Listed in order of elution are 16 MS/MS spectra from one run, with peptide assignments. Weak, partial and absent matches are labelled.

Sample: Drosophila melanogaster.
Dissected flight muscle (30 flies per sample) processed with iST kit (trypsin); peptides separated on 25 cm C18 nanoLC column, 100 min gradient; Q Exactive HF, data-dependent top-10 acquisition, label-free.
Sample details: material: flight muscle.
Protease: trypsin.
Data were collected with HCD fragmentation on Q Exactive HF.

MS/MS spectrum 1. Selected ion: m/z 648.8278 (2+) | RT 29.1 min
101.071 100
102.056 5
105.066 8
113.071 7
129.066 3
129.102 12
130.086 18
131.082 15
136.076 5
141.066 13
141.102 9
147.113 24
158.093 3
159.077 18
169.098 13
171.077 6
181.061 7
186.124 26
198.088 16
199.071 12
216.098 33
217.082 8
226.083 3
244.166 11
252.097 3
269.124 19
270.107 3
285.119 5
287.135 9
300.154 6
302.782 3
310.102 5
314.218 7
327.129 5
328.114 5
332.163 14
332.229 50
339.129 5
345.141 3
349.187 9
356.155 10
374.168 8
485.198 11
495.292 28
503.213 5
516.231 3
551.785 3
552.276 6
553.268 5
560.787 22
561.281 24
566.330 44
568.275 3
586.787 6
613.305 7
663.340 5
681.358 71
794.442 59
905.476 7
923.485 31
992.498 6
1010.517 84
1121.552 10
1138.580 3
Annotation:
  147.11 y1
  332.23 y2
  495.29 y3
  566.33 y4
  681.36 y5
  794.44 y6
  923.49 y7
  1010.52 y8
  1138.58 y9
  613.31 y10++
  159.08 b2
  287.14 b3
  374.17 b4
  503.21 b5
  129.10 y1-H2O
  130.09 y1-NH3
  314.22 y2-H2O
  905.48 y7-H2O
  992.50 y8-H2O
  1121.55 y9-NH3
  560.79 y9-H2O++
  561.28 y9-NH3++
  141.07 b2-H2O
  269.12 b3-H2O
  270.11 b3-NH3
  356.16 b4-H2O
  485.20 b5-H2O
  131.08 a2
  198.09 internal SQ-H2O
  199.07 internal SE-H2O
  216.10 internal SQ
  217.08 internal SE
  300.15 internal IDA
  327.13 internal QSE-H2O
  345.14 internal QSE
  349.19 internal YK(+57.02)
  101.07 immonium Q
  102.06 immonium E
  136.08 immonium Y
Possible sequences:
1. ASQSEIDAYK(+57.02)K	strong, 90%
Matched intensity: 83%
Bonds covered: 10 of 10
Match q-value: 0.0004
Protein: ATP synthase subunit d, mitochondrial (ATPsynD, Q24251)
Position in protein: 96-106
Neutral mass: 1295.641 Da

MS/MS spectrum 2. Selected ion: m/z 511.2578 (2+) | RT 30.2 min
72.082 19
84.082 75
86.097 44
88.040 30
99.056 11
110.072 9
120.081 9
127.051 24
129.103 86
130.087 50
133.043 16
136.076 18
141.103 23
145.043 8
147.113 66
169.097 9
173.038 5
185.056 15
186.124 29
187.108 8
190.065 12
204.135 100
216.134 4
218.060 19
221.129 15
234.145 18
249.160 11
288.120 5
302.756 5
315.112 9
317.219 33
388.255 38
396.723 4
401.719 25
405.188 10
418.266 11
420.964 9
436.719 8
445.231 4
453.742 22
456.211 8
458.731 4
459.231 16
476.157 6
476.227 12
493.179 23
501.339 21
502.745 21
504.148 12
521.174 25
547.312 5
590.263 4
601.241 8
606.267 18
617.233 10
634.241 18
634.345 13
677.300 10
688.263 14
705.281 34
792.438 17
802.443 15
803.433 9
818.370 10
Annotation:
  147.11 y1
  204.14 y2
  317.22 y3
  388.26 y4
  501.34 y5
  792.44 y8
  396.72 y8++
  453.74 y9++
  521.17 b5
  129.10 y1-H2O
  130.09 y1-NH3
  186.12 y2-H2O
  187.11 y2-NH3
  445.23 y9-NH3++
  504.15 b5-NH3
  617.23 b6-NH3
  688.26 b7-NH3
  88.04 a1
  493.18 a5
  502.75 p-NH3++
  405.19 internal D(-18.01)GHL
  84.08 immonium K-NH3
  86.10 immonium L/I
  110.07 immonium H
Possible sequences:
1. DND(-18.01)GHLALGK	strong, 85%
2. anything else	very weak, 15%
Matched intensity: 60%
Bonds covered: 7 of 9
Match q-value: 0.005
Protein: Glutathione S-transferase S1 (GstS1, P41043)
Position in protein: 185-194
Neutral mass: 1020.501 Da

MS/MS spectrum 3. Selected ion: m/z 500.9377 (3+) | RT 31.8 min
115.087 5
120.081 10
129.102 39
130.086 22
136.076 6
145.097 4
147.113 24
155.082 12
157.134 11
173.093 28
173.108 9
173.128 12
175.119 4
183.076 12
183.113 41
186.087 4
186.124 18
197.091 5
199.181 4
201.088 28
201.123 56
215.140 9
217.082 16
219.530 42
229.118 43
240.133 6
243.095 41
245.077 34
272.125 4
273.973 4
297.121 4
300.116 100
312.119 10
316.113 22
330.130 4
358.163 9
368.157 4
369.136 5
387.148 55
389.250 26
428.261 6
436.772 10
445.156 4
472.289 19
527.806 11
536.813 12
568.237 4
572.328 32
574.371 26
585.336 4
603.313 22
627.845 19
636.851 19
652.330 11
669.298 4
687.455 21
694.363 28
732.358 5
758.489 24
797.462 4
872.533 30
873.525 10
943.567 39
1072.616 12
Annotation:
  147.11 y1
  389.25 y4
  574.37 y5
  687.46 y6
  758.49 y7
  872.53 y8
  436.77 y8++
  943.57 y9
  472.29 y9++
  1072.62 y10
  536.81 y10++
  572.33 y11++
  636.85 y12++
  694.36 y13++
  229.12 b2
  358.16 b3
  129.10 y1-H2O
  130.09 y1-NH3
  428.26 y8-NH3++
  527.81 y10-H2O++
  627.85 y12-H2O++
  201.12 a2
  173.09 internal EA-CO
  183.08 internal EA-H2O
  186.09 internal AN
  186.12 internal GK
  201.09 internal EA
  217.08 internal DE-CO
  245.08 internal DE
  272.13 internal AEA
  312.12 internal EAE-H2O
  316.11 internal DEA
  330.13 internal EAE
  445.16 internal DEAE
Possible sequences:
1. LDEAEANALK(+57.02)GGKK	weak, 50%
2. LDEAEANALKGGK(+57.02)K	very weak, 25%
3. anything else	very weak, 25%
These differ only in where the modification sits.
Neutral mass: 1499.791 Da

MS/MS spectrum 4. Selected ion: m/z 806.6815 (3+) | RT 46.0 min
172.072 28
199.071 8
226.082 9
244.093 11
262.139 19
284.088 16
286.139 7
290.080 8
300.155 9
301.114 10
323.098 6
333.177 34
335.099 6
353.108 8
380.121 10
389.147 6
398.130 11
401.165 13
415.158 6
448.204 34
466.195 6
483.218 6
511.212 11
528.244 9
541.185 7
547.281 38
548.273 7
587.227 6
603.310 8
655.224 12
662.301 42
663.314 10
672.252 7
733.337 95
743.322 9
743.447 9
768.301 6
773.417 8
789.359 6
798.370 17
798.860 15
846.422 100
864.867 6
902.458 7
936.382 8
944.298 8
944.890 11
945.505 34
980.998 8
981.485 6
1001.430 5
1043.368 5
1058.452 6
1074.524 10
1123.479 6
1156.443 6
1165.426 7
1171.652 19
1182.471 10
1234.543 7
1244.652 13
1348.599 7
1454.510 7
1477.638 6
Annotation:
  262.14 y2
  333.18 y3
  448.20 y4
  547.28 y5
  662.30 y6
  733.34 y7
  846.42 y8
  945.51 y9
  1074.52 y10
  1234.54 y11
  1348.60 y12
  1477.64 y13
  864.87 y15++
  944.89 y16++
  1001.43 y17++
  1058.45 y18++
  172.07 b2
  301.11 b3
  415.16 b4
  528.24 b5
  1182.47 b10
  798.86 y14-H2O++
  936.38 y16-NH3++
  284.09 b3-NH3
  398.13 b4-NH3
  511.21 b5-NH3
  1165.43 b10-NH3
  1454.51 b12-NH3
  226.08 internal NE-H2O
  244.09 internal NE
  286.14 internal ADV
  290.08 internal C(+57.02)E
  300.16 internal IAD
  389.15 internal C(+57.02)EV
  401.17 internal ADVD
  541.19 internal C(+57.02)NHE
Possible sequences:
1. GNENLC(+57.02)NHENC(+57.02)EVIADVDADK at M+2	very strong, 99%
Matched intensity: 74%
Bonds covered: 17 of 20
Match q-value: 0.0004
Protein: Protein Obscurin (Obsc, A8DYP0)
Position in protein: 2053-2073
Neutral mass: 2417.023 Da (M+2 peak)

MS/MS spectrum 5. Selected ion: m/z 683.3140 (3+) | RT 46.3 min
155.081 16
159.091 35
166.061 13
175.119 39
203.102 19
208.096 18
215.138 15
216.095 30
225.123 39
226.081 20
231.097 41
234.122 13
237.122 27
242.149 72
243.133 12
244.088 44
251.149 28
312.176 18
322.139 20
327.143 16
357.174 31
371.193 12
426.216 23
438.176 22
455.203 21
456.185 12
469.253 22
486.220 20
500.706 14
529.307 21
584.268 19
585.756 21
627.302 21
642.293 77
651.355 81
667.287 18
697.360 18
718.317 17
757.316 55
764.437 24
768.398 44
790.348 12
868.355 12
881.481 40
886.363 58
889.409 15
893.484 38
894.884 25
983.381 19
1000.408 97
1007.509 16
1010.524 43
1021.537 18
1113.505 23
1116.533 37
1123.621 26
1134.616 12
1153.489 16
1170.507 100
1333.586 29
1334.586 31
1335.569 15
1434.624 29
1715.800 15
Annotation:
  175.12 y1
  312.18 y2
  426.22 y3
  642.29 y5
  757.32 y6
  886.36 y7
  1000.41 y8
  500.71 y8++
  1113.51 y9
  1170.51 y10
  585.76 y10++
  1333.59 y11
  667.29 y11++
  1434.62 y12
  242.15 b2
  868.36 y7-H2O
  983.38 y8-NH3
  1153.49 y10-NH3
  894.88 y15-NH3++
  225.12 b2-NH3
  322.14 internal TYG
  357.17 internal LNE
  159.09 immonium W
  1334.59 y11 13C
Possible sequences:
1. IQQGWTYGLNEDSENHR at M+1	strong, 85%
2. IQQ(+0.98)GWTYGLNEDSENHR	very weak, 10%
The extra dalton could be deamidation or an isotope peak.
Matched intensity: 49%
Bonds covered: 12 of 16
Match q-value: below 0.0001
Protein: Ryanodine receptor (RyR, Q24498)
Position in protein: 1003-1019
Neutral mass: 2046.920 Da (M+1 peak)

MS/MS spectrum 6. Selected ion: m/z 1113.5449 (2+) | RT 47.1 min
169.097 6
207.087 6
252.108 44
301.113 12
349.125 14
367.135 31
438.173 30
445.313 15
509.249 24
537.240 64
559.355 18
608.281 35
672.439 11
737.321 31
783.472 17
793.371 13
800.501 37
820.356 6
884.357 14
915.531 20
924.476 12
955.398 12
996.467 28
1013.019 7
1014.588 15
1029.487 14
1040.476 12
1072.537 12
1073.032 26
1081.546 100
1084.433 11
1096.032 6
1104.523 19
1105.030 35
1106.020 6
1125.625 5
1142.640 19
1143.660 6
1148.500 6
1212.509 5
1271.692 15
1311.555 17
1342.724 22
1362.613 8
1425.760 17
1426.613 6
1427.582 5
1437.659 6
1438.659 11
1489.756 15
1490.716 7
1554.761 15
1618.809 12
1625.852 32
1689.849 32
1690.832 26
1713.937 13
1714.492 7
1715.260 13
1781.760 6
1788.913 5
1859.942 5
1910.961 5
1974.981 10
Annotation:
  445.31 y3
  559.36 y4
  672.44 y5
  800.50 y6
  915.53 y7
  1014.59 y8
  1142.64 y9
  1271.69 y10
  1342.72 y11
  1489.76 y12
  1618.81 y13
  1689.85 y14
  1788.91 y15
  1859.94 y16
  1974.98 y17
  252.11 b2
  367.14 b3
  438.17 b4
  537.24 b5
  608.28 b6
  737.32 b7
  884.36 b8
  955.40 b9
  1084.43 b10
  1212.51 b11
  1311.56 b12
  1426.61 b13
  1781.76 b16
  1040.48 b18++
  783.47 y6-NH3
  1125.63 y9-NH3
  1425.76 y12-CH4SO
  1625.85 y14-CH4SO
  349.13 b3-H2O
  820.36 b8-CH4SO
  1148.50 b11-CH4SO
  509.25 a5
  1081.55 p-CH4SO++
  1104.52 p-H2O++
  1105.03 p-NH3++
  301.11 internal NDA
Possible sequences:
1. HNDAVAEM(+15.99)AEQVDQLNK(+57.02)LK	moderate, 70%
2. anything else	very weak, 30%
Neutral mass: 2225.075 Da

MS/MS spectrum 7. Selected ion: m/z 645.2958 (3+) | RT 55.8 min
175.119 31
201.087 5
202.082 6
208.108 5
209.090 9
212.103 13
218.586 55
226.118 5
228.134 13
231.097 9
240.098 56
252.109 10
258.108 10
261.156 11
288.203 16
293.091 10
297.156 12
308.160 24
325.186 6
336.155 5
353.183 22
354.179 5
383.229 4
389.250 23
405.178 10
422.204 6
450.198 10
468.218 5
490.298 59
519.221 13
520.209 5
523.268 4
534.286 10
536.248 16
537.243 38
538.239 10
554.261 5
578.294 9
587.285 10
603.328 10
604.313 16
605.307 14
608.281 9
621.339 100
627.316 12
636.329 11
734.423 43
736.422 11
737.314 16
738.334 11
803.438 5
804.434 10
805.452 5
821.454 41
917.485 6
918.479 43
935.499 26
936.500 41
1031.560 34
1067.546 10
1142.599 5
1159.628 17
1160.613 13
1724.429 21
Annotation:
  261.16 y2
  252.11 b2
  537.24 b5
  608.28 b6
  737.31 b7
  520.21 b5-NH3
Possible sequences:
1. HNDAVAEMAEQVDQLNK with a sodium ion in place of a proton (+21.982 Da); the site is not settled	very weak, 30%
2. anything else	moderate, 70%
Neutral mass: 1932.866 Da

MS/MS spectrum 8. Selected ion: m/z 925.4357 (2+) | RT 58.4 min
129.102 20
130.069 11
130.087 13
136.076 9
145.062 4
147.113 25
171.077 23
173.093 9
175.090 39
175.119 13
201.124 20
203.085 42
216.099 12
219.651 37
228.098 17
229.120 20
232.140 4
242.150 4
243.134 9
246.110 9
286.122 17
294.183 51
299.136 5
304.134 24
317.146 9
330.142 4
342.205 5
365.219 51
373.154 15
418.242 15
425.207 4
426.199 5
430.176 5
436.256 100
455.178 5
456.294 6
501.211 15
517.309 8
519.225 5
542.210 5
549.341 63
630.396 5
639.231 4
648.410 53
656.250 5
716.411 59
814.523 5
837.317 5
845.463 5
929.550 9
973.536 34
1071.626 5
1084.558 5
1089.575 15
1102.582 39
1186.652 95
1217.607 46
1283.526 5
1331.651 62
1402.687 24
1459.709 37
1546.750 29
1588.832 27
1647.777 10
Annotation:
  147.11 y1
  294.18 y2
  365.22 y3
  436.26 y4
  549.34 y5
  648.41 y6
  973.54 y9
  1102.58 y10
  1217.61 y11
  1331.65 y12
  1402.69 y13
  1459.71 y14
  1546.75 y15
  1647.78 y16
  203.09 b2
  304.13 b3
  519.23 b6
  129.10 y1-H2O
  130.09 y1-NH3
  286.12 b3-H2O
  373.15 b4-H2O
  430.18 b5-H2O
  501.21 b6-H2O
  1283.53 b13-H2O
  175.09 a2
  145.06 internal SG
  173.09 internal AT
  201.12 internal EV-CO
  216.10 internal SGA
  228.10 internal TSG-H2O
  229.12 internal EV
  246.11 internal TSG
  317.15 internal ATSG
  330.14 internal SGAN
  425.21 internal D(-18.01)EVV
  455.18 internal ED(-18.01)EV
Possible sequences:
1. MATSGANDED(-18.01)EVVIAAFK	moderate, 70%
2. MATSGANDEDE(-18.01)VVIAAFK	very weak, 20%
3. anything else	very weak, 10%
These differ only in where the modification sits.
Neutral mass: 1848.857 Da

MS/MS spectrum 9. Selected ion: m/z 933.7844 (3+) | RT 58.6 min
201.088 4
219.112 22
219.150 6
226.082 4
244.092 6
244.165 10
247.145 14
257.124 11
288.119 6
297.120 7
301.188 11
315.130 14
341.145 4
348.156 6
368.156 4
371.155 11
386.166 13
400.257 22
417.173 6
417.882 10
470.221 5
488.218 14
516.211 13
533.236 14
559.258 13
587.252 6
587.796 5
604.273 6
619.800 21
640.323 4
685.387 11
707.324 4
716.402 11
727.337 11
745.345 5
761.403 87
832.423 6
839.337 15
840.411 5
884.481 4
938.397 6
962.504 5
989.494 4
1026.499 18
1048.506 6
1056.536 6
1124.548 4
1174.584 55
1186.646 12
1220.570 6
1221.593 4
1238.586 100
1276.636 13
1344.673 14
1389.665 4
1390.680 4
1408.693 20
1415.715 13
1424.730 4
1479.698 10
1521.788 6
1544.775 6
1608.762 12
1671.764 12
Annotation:
  244.17 y2
  301.19 y3
  400.26 y4
  685.39 y7
  832.42 y8
  1026.50 y10
  1238.59 y12
  619.80 y12++
  1408.69 y14
  1608.76 y16
  1048.51 y21++
  219.11 b2
  348.16 b3
  533.24 b5
  604.27 b6
  962.50 y10-CH4SO
  1174.58 y12-CH4SO
  1220.57 y12-H2O
  587.80 y12-CH4SO++
  1390.68 y14-H2O
  1544.78 y16-CH4SO
  1124.55 y23-H2O++
  516.21 b5-NH3
  587.25 b6-NH3
  201.09 internal AE
  226.08 internal EN-H2O
  244.09 internal EN
  257.12 internal NAA
  288.12 internal SEA
  297.12 internal AEN-H2O
  315.13 internal AEN
  386.17 internal AENA
Possible sequences:
1. FAENAAVSEATVEAGIPDGHM(+15.99)GLDVGPK at M+1	very strong, 99%
Matched intensity: 57%
Bonds covered: 14 of 27
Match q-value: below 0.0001
Protein: Phosphoglycerate kinase (Pgk, Q01604)
Position in protein: 290-317
Neutral mass: 2798.331 Da (M+1 peak)

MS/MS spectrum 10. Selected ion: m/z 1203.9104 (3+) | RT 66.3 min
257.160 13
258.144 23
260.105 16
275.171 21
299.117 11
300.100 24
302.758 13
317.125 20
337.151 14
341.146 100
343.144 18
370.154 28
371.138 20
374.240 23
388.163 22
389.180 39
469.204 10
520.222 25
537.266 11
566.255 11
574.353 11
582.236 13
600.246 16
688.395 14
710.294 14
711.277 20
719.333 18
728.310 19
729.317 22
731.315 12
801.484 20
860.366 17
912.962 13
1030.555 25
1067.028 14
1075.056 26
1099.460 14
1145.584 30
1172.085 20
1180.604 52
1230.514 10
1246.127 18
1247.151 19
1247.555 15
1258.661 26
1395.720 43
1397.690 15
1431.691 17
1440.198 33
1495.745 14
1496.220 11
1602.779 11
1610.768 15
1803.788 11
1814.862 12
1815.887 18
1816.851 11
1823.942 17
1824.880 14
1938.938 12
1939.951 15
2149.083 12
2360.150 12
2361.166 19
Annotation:
  275.17 y2
  374.24 y3
  574.35 y5
  688.40 y6
  801.48 y7
  1030.56 y9
  1145.58 y10
  1258.66 y11
  1395.72 y12
  1823.94 y16
  1938.94 y17
  2149.08 y19
  1075.06 y19++
  2360.15 y21
  1180.60 y21++
  1246.13 y22++
  1440.20 y25++
  260.11 b2
  317.13 b3
  388.16 b4
  600.25 b6
  728.31 b7
  257.16 y2-H2O
  258.14 y2-NH3
  1172.09 y21-NH3++
  1431.69 y25-NH3++
  1495.75 y26-NH3++
  299.12 b3-H2O
  300.10 b3-NH3
  370.15 b4-H2O
  371.14 b4-NH3
  582.24 b6-H2O
  710.29 b7-H2O
  711.28 b7-NH3
  1099.46 b10-NH3
  1230.51 b11-NH3
  341.15 internal PDQ
  343.14 internal MPN
  389.18 internal PQY
  469.20 internal DQPQ
  520.22 internal PQYM
  537.27 internal PNPID
  566.26 internal PDQPQ
  729.32 internal PDQPQY
  731.32 internal PQYMPN
  1939.95 y17 13C
  2361.17 y21 13C
Possible sequences:
1. QMGAPDQPQYMPNPIDTNNVHLDNDLNSLVQK at M+3	very strong, 98%
Matched intensity: 81%
Bonds covered: 19 of 31
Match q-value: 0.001
Protein: Ryanodine receptor (RyR, Q24498)
Position in protein: 2822-2853
Neutral mass: 3608.709 Da (M+3 peak)

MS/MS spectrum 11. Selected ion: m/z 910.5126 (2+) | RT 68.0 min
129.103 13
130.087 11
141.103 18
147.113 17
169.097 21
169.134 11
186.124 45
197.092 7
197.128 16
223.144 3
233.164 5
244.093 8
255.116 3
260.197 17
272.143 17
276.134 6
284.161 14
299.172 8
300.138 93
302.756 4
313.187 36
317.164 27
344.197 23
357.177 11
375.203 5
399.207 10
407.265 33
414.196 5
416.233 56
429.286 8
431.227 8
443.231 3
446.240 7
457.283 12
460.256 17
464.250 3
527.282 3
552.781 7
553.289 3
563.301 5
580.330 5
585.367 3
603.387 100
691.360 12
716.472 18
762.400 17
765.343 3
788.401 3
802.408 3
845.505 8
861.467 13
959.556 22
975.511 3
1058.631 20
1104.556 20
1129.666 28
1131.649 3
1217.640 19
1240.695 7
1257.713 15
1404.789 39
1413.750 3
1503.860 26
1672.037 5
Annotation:
  147.11 y1
  260.20 y2
  407.27 y3
  603.39 y5
  716.47 y6
  845.51 y7
  959.56 y8
  1058.63 y9
  1129.67 y10
  1257.71 y11
  1404.79 y12
  1503.86 y13
  317.16 b2
  416.23 b3
  563.30 b4
  691.36 b5
  762.40 b6
  861.47 b7
  975.51 b8
  1104.56 b9
  552.78 b9++
  1217.64 b10
  1413.75 b12
  129.10 y1-H2O
  130.09 y1-NH3
  1240.70 y11-NH3
  300.14 b2-NH3
  399.21 b3-NH3
  169.13 internal PV-CO
  197.13 internal PV
  244.09 internal NE
  276.13 internal FQ
  299.17 internal QAV
  344.20 internal PVF
  357.18 internal NEL
  375.20 internal VFQ
  414.20 internal AVNE
  446.24 internal VFQA
  457.28 internal LPVF
Possible sequences:
1. MK(+57.02)VFQAVNELPVFLK	moderate, 65%
2. (+57.02)-MKVFQAVNELPVFLK	very weak, 10%
3. anything else	very weak, 25%
These differ only in where the modification sits.
Neutral mass: 1819.011 Da

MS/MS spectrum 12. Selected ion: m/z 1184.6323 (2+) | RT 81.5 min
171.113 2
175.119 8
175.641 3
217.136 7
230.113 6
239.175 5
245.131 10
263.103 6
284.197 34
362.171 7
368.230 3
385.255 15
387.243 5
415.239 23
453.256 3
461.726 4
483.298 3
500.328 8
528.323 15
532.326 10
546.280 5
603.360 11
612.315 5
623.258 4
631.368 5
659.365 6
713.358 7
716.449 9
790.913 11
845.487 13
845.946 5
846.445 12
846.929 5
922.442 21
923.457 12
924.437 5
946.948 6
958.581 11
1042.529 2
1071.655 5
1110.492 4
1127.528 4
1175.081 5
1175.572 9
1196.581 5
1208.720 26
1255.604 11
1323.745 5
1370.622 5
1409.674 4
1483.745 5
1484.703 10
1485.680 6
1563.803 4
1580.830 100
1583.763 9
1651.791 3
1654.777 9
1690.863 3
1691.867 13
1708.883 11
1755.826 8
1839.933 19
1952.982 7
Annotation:
  175.12 y1
  385.26 y3
  532.33 y4
  603.36 y5
  716.45 y6
  845.49 y7
  958.58 y8
  1071.66 y9
  1208.72 y10
  1323.75 y11
  1580.83 y13
  790.91 y13++
  1708.88 y14
  1839.93 y15
  1042.53 y17++
  171.11 b2
  284.20 b3
  415.24 b4
  528.32 b5
  659.37 b6
  1409.67 b12
  1651.79 b14
  368.23 y3-NH3
  1563.80 y13-NH3
  1690.86 y14-H2O
  1691.87 y14-NH3
  845.95 y14-H2O++
  846.45 y14-NH3++
  387.24 a4
  500.33 a5
  631.37 a6
  217.14 internal LM-CO
  245.13 internal LM
  623.26 internal PC(+57.02)DHI
Possible sequences:
1. GILMLMQPC(+57.02)DHIIEIAFPLR at M+1	very strong, 99%
Matched intensity: 68%
Bonds covered: 16 of 19
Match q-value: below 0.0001
Protein: Glutamate dehydrogenase, mitochondrial (Gdh, P54385)
Position in protein: 95-114
Neutral mass: 2367.250 Da (M+1 peak)

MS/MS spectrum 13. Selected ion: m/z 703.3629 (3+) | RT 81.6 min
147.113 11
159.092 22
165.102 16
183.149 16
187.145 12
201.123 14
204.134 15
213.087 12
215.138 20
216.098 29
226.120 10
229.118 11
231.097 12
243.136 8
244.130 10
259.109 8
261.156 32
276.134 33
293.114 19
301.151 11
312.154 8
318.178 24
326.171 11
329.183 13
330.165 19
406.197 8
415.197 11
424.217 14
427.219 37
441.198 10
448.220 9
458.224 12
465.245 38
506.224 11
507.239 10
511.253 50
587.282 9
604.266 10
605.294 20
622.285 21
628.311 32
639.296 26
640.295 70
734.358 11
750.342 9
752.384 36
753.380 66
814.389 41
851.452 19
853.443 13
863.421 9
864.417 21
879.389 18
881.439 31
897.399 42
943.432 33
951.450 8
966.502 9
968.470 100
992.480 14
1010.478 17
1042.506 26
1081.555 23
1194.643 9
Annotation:
  147.11 y1
  204.13 y2
  318.18 y3
  465.25 y4
  628.31 y5
  814.39 y6
  943.43 y7
  1042.51 y8
  215.14 b2
  853.44 b8
  966.50 b9
  301.15 y3-NH3
  448.22 y4-NH3
  187.15 a2
  312.15 internal ITD-H2O
  326.17 internal PDL
  330.17 internal ITD
  415.20 internal VEW
  427.22 internal PITD
  441.20 internal DPDL
  639.30 internal PITDPD
  159.09 immonium W
  640.30 internal PITDPD 13C
Possible sequences:
1. LTPITDPDLVVEWYFNGK at M+1	very strong, 99%
Matched intensity: 38%
Bonds covered: 11 of 17
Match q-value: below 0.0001
Protein: Titin (sls, Q9I7U4)
Position in protein: 3287-3304
Neutral mass: 2107.067 Da (M+1 peak)

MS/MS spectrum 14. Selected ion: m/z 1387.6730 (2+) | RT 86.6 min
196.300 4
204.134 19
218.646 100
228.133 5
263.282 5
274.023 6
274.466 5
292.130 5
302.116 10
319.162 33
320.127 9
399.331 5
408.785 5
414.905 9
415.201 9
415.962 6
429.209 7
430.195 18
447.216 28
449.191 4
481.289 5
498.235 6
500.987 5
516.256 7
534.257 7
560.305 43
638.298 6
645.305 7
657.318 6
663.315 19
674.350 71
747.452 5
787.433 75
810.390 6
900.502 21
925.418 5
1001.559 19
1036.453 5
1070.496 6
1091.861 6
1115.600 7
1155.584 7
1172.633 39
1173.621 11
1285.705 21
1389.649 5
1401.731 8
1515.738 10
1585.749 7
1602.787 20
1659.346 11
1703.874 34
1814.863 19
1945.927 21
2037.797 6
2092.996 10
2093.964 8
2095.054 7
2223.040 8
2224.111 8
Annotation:
  204.13 y2
  319.16 y3
  447.22 y4
  560.31 y5
  674.35 y6
  787.43 y7
  900.50 y8
  1001.56 y9
  1115.60 y10
  1172.63 y11
  1285.71 y12
  1515.74 y14
  1602.79 y15
  1703.87 y16
  1945.93 y18
  2093.00 y19
  320.13 b3
  534.26 b5
  1070.50 b9
  429.21 y4-H2O
  430.20 y4-NH3
  657.32 y6-NH3
  1155.58 y11-NH3
  1585.75 y15-NH3
  1814.86 y17-NH3
  2223.04 y20-NH3
  302.12 b3-H2O
  415.20 b4-H2O
  516.26 b5-H2O
  663.32 b6-H2O
  810.39 b7-H2O
  925.42 b8-NH3
  292.13 a3
  228.13 internal LN
Possible sequences:
1. TSMLTFFNQTSDDLGNTILNLQDGK at M+1	very strong, 99%
Matched intensity: 71%
Bonds covered: 18 of 24
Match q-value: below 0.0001
Protein: Ryanodine receptor (RyR, Q24498)
Position in protein: 3194-3218
Neutral mass: 2773.331 Da (M+1 peak)

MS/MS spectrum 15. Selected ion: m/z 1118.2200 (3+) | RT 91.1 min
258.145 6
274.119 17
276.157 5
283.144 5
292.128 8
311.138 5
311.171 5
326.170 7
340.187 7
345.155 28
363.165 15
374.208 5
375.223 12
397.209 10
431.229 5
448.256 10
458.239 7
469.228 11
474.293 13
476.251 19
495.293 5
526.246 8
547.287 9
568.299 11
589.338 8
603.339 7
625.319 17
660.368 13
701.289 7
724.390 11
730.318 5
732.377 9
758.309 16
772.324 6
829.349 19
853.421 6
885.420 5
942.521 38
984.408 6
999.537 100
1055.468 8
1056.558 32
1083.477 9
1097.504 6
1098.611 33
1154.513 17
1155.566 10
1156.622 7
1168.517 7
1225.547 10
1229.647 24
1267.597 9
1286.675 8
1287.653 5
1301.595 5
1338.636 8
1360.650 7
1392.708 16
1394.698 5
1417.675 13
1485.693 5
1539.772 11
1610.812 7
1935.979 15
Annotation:
  276.16 y2
  375.22 y3
  474.29 y4
  603.34 y5
  732.38 y6
  942.52 y8
  999.54 y9
  1098.61 y10
  1229.65 y11
  1392.71 y12
  1539.77 y13
  1610.81 y14
  1935.98 y17
  292.13 b3
  363.17 b4
  476.25 b5
  589.34 b6
  660.37 b7
  1417.68 b13
  258.15 y2-H2O
  1338.64 y23-NH3++
  274.12 b3-H2O
  345.16 b4-H2O
  458.24 b5-H2O
  448.26 a5
  283.14 internal FY-CO
  311.14 internal FY
  326.17 internal PEV
  340.19 internal LPE
  397.21 internal PEVA
  469.23 internal PIEE
  568.30 internal PIEEV
Possible sequences:
1. GFSAILAGDYDH(+57.02)LPEVAFYMVGPIEEVVEK	moderate, 65%
2. GFSAILAGD(+57.02)YDHLPEVAFYMVGPIEEVVEK	very weak, 5%
3. GFSAILAGDYD(+57.02)HLPEVAFYMVGPIEEVVEK	very weak, 5%
4. anything else	very weak, 25%
These differ only in where the modification sits.
Neutral mass: 3351.638 Da

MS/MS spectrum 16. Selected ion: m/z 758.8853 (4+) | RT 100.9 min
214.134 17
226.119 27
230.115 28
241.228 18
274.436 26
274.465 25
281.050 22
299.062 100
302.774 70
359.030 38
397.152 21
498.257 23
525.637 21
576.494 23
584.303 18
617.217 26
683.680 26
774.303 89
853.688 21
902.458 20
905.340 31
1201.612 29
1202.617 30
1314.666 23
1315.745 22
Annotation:
  498.26 y3
  902.46 y6
  1201.61 y9
  774.30 b6
  905.34 b7
  1202.62 y9 13C
Possible sequences:
1. HEYSEQMVATVVTQLLDALQYLHWR at M+2	weak, 60%
2. anything else	weak, 40%
Neutral mass: 3031.512 Da (M+2 peak)